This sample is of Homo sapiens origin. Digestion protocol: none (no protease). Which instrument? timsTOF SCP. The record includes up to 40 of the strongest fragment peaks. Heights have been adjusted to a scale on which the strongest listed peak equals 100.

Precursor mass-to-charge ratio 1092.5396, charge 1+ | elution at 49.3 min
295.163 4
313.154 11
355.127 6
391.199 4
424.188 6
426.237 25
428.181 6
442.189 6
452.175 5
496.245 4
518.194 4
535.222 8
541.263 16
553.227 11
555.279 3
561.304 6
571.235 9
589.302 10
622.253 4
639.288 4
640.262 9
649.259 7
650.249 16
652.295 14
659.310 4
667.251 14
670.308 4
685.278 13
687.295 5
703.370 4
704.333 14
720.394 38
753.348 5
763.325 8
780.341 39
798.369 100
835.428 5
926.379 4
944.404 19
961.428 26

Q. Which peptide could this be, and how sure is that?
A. EQDPTNLYI (confident, 99%)

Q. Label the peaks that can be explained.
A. 798.37 b7; 780.34 b7-H2O; 720.39 y6; 961.43 b8; 426.24 internal PTNL; 944.40 b8-NH3; 685.28 b6; 313.15 internal PTN; 553.23 b5-H2O; 589.30 internal PTNLY; 571.24 b5; 428.18 internal DPTN; 442.19 internal QDPT; 452.18 b4-H2O; 835.43 y7; 391.20 internal NLY; 295.16 y2; 703.37 y6-NH3